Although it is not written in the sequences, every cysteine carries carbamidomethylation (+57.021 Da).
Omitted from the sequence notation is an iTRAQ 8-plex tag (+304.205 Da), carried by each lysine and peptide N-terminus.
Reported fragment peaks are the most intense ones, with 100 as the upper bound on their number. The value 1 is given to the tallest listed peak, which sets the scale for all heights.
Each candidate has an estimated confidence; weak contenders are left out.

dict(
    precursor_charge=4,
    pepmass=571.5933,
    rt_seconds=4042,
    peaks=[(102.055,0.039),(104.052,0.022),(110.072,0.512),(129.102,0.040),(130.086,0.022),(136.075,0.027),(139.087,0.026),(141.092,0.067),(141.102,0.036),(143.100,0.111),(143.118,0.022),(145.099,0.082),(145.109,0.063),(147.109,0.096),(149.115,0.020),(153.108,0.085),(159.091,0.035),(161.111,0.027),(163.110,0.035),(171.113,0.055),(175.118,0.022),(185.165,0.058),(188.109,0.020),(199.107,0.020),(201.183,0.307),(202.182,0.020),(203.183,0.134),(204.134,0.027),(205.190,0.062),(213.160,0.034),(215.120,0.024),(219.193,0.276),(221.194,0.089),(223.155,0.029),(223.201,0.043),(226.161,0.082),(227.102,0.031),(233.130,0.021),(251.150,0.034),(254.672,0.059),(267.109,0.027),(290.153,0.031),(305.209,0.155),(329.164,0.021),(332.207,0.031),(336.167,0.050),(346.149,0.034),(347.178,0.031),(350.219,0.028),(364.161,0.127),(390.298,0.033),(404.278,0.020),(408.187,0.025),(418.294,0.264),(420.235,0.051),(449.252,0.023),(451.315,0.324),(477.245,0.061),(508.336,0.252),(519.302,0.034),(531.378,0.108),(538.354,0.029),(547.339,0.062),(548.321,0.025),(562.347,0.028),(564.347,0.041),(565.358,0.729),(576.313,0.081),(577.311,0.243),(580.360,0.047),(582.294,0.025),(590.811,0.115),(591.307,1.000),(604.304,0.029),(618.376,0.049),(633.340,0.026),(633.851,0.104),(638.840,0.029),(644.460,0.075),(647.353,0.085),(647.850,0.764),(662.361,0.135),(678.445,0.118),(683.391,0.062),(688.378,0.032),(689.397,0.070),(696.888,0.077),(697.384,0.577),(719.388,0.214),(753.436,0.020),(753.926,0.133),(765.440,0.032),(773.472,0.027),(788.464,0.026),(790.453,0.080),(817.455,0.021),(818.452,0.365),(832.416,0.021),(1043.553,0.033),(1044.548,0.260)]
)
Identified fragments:
imm(E)	102.055
imm(H)	110.072
int. LG-CO	143.118
int. LG	171.113
int. LV-CO	185.165
int. PQ(+0.98)-CO	199.107
int. LV	213.160
int. HL-CO	223.155
y1^2	226.161
int. PQ(+0.98)	227.102
int. HL	251.150
y2^2	254.672
int. Q(+0.98)H	267.109
whole tag	305.209
int. HLV	350.219
int. PQ(+0.98)H	364.161
a1	390.298
b1	418.294
y1	451.315
int. PQ(+0.98)HL	477.245
y2	508.336
b2	547.339
y3	565.358
int. PQ(+0.98)HLV	576.313
b8-H2O^2	582.294
b8^2	591.307
b9-H2O^2	638.840
b9^2	647.850
b3	662.361
y4	678.445
b10-H2O^2	688.378
int. PQ(+0.98)HLVL	689.397
b10^2	697.384
b4	719.388
b11^2	753.926
a5	790.453
b5	818.452
b7	1044.548
Best hit: IEDGVPQ(+0.98)HLVLVLGGK
Estimated confidence: probable, 95%
Next best: none in contention
Monoisotopic mass: 2282.3459 Da
Precursor mass error: -0.8 ppm
Bonds covered: 14 of 15
Protein's organism: Homo sapiens
Measured neutral mass: 2282.344 Da
Order taken from the database: P6-Q7

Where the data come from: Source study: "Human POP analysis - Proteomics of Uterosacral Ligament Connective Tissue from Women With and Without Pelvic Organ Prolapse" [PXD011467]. Biological source: Homo sapiens. Experimental condition: material: uterosacral ligament connective tissue. Proteins were cut into peptides with trypsin. Acquisition instrument: Q Exactive.